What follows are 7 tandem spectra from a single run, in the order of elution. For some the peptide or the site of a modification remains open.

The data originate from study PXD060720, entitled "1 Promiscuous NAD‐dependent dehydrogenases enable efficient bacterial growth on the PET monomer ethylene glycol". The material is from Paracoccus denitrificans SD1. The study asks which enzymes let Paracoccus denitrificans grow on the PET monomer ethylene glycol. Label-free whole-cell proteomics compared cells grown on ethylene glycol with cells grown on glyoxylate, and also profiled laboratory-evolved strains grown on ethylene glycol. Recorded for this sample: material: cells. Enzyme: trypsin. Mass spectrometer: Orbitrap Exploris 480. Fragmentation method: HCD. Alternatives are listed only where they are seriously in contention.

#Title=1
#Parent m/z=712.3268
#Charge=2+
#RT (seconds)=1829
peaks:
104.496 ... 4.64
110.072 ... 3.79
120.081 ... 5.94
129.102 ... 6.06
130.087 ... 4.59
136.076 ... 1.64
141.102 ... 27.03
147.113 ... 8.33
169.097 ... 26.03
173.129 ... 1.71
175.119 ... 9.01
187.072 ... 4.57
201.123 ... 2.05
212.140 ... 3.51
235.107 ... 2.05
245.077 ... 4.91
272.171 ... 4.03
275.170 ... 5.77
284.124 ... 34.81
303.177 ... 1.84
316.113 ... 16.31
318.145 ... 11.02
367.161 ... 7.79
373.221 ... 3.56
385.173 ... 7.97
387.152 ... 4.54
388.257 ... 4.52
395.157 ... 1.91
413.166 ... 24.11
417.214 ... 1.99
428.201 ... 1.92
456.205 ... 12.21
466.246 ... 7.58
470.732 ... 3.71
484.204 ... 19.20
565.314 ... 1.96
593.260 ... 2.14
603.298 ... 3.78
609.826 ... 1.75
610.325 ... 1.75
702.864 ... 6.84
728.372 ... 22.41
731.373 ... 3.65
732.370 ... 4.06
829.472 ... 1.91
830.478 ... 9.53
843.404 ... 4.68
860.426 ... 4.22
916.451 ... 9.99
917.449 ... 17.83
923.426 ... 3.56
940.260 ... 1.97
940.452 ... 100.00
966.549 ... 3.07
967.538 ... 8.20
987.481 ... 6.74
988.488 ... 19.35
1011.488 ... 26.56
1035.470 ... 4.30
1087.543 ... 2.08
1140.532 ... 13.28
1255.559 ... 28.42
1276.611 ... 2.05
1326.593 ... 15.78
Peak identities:
175.119  y1 +R
303.177  y2 +Q
565.314  y4 +VY
728.372  y5 +Y
843.404  y6 +D
940.452  y7 +P
470.732  y7++
1011.488  y8 +A
1140.532  y9 +E
1255.559  y10 +D
1326.593  y11 +A
169.097  b2 +PA
284.124  b3 +D
413.166  b4 +E
484.204  b5 +A
923.426  y7-NH3
395.157  b4-H2O
141.102  a2
385.173  a4
456.205  a5
187.072  internal AD
245.077  internal DE
316.113  internal ADE
387.152  internal ADEA
136.076  Imm-Y
Call: PADEAPDYVYQR
ID confidence: very high

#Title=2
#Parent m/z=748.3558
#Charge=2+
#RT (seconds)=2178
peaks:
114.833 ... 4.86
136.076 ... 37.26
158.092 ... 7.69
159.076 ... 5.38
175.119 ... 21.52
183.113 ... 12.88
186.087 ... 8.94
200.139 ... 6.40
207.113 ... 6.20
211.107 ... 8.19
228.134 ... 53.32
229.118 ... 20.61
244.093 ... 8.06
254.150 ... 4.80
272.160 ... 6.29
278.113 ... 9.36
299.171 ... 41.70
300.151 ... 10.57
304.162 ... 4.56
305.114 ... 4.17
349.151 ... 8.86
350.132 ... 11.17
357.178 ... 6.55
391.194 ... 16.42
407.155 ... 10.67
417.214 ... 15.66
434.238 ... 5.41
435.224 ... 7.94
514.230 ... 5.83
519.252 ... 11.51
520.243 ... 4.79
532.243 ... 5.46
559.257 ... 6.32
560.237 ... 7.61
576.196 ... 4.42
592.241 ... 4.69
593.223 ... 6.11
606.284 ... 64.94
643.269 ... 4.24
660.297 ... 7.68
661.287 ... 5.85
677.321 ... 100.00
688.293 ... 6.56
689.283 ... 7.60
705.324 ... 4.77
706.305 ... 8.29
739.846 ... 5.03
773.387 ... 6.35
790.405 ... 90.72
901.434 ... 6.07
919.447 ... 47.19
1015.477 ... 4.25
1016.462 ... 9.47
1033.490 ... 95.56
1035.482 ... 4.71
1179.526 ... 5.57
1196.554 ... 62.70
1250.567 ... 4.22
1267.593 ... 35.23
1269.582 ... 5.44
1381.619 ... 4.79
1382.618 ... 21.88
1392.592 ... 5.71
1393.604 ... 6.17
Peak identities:
175.119  y1 +R
304.162  y2 +E
391.194  y3 +S
519.252  y4 +Q
606.284  y5 +S
677.321  y6 +A
790.405  y7 +L
919.447  y8 +E
1033.490  y9 +N
1196.554  y10 +Y
1267.593  y11 +A
1382.618  y12 +N[Deamidated]
229.118  b2 +IN[Deamidated]
300.151  b3 +A
706.305  b6 +YNE
158.092  y1-NH3
660.297  y6-NH3
901.434  y8-H2O
1015.477  y9-H2O
1016.462  y9-NH3
1179.526  y10-NH3
1250.567  y11-NH3
211.107  b2-H2O
559.257  b5-H2O
560.237  b5-NH3
688.293  b6-H2O
689.283  b6-NH3
272.160  a3
739.846  p-NH3++
159.076  internal AS
244.093  internal NE
278.113  internal YN
349.151  internal AYN
350.132  internal N[Deamidated]AY
357.178  internal NEL
407.155  internal YNE
520.243  internal YNEL
136.076  Imm-Y
Call: IN[Deamidated]AYNELASQSER
ID confidence: high

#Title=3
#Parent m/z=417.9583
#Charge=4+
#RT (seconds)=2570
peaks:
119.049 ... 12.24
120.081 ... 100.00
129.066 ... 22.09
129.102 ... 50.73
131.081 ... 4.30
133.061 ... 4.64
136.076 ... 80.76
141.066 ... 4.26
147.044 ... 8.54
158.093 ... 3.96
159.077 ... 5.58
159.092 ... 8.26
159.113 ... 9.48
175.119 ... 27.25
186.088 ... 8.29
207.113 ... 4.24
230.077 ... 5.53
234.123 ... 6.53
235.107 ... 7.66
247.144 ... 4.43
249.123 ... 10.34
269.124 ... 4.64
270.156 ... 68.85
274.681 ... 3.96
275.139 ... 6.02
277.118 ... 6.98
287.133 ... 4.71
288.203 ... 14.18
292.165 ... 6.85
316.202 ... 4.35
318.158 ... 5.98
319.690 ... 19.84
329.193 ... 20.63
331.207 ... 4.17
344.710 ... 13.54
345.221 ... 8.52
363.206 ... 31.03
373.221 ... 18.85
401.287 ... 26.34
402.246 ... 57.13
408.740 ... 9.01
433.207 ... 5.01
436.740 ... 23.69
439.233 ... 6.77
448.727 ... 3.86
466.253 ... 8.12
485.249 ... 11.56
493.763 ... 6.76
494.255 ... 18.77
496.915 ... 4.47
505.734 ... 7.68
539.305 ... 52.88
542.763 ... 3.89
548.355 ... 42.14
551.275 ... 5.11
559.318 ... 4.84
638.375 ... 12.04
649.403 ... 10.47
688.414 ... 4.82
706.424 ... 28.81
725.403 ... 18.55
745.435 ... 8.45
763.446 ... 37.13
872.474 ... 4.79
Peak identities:
175.119  y1 +R
288.203  y2 +I
345.221  y3 +G
402.246  y4 +G
539.305  y5 +H
270.156  y5++
638.375  y6 +V
319.690  y6++
725.403  y7 +S
363.206  y7++
872.474  y8 +F
436.740  y8++
494.255  y9++ +N[Deamidated]
551.275  y10++ +N
292.165  b2 +YK
439.233  b3 +F
158.093  y1-NH3
485.249  y9-H2O++
542.763  y10-NH3++
275.139  b2-NH3
207.113  internal FS-CO
230.077  internal NN[Deamidated]
235.107  internal FS
249.123  internal FE-CO
277.118  internal FE
120.081  Imm-F
136.076  Imm-Y
Call: YKFENN[Deamidated]FSVHGGIR
ID confidence: moderate
Competing matches: YKFEN[Deamidated]NFSVHGGIR [very low]
Too few site-determining ions to place the modification firmly.

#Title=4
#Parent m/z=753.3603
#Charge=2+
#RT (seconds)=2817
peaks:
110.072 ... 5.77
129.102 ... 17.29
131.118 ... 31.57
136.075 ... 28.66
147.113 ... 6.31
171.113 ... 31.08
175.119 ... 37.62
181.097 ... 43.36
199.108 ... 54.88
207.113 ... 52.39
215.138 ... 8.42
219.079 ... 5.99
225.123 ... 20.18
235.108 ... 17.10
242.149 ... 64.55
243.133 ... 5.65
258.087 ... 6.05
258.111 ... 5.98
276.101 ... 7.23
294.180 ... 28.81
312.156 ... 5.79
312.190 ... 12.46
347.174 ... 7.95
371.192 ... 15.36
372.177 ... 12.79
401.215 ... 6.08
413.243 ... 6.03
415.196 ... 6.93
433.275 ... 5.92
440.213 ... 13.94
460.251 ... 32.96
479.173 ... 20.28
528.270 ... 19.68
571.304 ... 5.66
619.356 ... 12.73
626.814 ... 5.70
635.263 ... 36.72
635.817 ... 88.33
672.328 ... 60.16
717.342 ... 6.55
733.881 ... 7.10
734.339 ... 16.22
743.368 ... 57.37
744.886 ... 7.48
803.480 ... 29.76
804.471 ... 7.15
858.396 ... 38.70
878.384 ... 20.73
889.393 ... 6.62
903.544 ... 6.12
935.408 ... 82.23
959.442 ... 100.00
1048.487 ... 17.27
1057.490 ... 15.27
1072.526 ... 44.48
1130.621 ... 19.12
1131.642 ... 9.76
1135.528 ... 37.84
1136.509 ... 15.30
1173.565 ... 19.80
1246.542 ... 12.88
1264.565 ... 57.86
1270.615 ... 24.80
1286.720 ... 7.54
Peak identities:
175.119  y1 +R
460.251  y4 +GID
672.328  y6 +PD
743.368  y7 +A
858.396  y8 +D
959.442  y9 +T
1072.526  y10 +I
1173.565  y11 +T
1270.615  y12 +P
635.817  y12++
717.342  y13++ +Y
235.108  b2 +AY
626.814  y12-H2O++
415.196  b4-H2O
207.113  a2
171.113  internal GI
181.097  internal PT-H2O
199.108  internal PT
215.138  internal TI
294.180  internal PTI-H2O
312.190  internal PTI
413.243  internal PTIT
528.270  internal PTITD
136.075  Imm-Y
Call: AYPTITDAPDGIDR with an M+1 precursor
ID confidence: high

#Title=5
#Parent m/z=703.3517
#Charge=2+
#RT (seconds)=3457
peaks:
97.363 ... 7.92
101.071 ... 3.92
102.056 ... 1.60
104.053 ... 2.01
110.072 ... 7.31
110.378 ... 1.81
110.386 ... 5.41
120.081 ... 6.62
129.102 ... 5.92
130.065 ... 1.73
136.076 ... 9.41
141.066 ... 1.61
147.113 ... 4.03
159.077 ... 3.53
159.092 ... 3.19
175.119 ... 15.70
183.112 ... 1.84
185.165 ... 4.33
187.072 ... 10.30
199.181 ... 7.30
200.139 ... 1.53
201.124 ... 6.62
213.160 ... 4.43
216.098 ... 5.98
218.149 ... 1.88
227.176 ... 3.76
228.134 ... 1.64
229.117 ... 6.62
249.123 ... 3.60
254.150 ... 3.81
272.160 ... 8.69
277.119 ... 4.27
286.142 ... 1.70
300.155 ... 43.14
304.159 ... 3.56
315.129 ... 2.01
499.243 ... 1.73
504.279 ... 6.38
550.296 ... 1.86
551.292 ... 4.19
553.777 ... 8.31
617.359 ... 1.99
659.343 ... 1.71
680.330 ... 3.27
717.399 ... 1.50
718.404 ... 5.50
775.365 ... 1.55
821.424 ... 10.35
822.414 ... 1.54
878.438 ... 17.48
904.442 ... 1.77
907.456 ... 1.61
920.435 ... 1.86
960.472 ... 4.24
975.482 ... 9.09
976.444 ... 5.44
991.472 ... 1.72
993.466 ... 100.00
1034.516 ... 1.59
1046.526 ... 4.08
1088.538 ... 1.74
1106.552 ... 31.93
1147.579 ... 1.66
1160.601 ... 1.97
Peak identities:
175.119  y1 +R
304.159  y2 +E
504.279  y4 +TV
617.359  y5 +L
718.404  y6 +T
821.424  y7 +C
878.438  y8 +G
993.466  y9 +N[+0.9840]
1106.552  y10 +L
553.777  y10++
187.072  b2 +AD
300.155  b3 +I
976.444  y9-NH3
1088.538  y10-H2O
159.077  a2
272.160  a3
183.112  internal TV-H2O
199.181  internal IL-CO
201.124  internal TV
227.176  internal IL
229.117  internal DI
286.142  internal LN[+0.9840]G
102.056  Imm-E
Call: ADILN[+0.9840]GCTLTVER
ID confidence: high

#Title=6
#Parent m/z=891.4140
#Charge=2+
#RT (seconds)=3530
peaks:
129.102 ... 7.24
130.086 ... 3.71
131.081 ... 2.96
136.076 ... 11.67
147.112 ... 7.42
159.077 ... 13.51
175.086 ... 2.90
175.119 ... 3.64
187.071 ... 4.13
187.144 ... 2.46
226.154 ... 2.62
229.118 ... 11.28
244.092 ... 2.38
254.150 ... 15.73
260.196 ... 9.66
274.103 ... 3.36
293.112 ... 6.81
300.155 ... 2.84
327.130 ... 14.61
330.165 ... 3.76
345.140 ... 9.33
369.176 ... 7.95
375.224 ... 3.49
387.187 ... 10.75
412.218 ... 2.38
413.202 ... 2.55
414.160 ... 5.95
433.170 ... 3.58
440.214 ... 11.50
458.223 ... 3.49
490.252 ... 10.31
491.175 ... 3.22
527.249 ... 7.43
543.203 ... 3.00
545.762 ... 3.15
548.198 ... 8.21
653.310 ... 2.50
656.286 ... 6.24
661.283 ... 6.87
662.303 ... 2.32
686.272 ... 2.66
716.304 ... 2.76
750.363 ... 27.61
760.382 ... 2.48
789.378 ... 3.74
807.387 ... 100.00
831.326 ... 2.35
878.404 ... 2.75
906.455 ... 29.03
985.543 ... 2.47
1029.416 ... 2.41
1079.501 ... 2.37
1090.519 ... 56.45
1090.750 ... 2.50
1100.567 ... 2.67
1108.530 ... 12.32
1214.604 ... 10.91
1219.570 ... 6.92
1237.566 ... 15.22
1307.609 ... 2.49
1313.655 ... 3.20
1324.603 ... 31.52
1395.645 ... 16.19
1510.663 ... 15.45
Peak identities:
147.112  y1 +K
260.196  y2 +L
375.224  y3 +D
490.252  y4 +D
653.310  y5 +Y
750.363  y6 +P
807.387  y7 +G
906.455  y8 +V
1108.530  y9 +W[Oxidation]
1237.566  y10 +E
1324.603  y11 +S
1395.645  y12 +A
1510.663  y13 +D
159.077  b2 +GT
387.187  b4 +ID
458.223  b5 +A
129.102  y1-H2O
130.086  y1-NH3
789.378  y7-H2O
1090.519  y9-H2O
545.762  y9-H2O++
1219.570  y10-H2O
254.150  b3-H2O
369.176  b4-H2O
440.214  b5-H2O
527.249  b6-H2O
656.286  b7-H2O
131.081  a2
187.071  internal DA
229.118  internal ID
274.103  internal DAS
300.155  internal IDA
330.165  internal TID
433.170  internal GPYD
491.175  internal PYDD
136.076  Imm-Y
Call: GTIDASEW[Oxidation]VGPYDDLK
ID confidence: high

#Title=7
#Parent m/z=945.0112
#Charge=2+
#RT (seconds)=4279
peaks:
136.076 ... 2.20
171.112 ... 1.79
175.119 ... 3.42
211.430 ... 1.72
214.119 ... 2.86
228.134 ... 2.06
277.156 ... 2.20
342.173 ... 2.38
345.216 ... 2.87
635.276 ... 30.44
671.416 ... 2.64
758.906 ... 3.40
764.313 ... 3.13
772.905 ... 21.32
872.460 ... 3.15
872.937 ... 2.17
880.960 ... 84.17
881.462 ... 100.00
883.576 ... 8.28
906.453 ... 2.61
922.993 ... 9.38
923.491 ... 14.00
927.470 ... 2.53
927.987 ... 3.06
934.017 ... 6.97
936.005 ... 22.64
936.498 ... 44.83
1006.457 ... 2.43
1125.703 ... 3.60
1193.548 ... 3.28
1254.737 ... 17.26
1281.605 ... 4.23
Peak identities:
345.216  y3 +PTK
671.416  y6 +GIR
883.576  y8 +IV
1125.703  y10 +LE
1254.737  y11 +E
228.134  b3 +GAV
342.173  b4 +N
635.276  b7 +VGD[Cation:Na]
764.313  b8 +E
1006.457  b10 +LE
772.905  b15++
872.460  y16-NH3++
936.005  p-H2O++
936.498  p-NH3++
171.112  internal AV
214.119  internal VN
Call: GAVNVGDELEIVGIRPTK with a sodium ion in place of a proton (+21.982 Da) (unlocalised)
ID confidence: low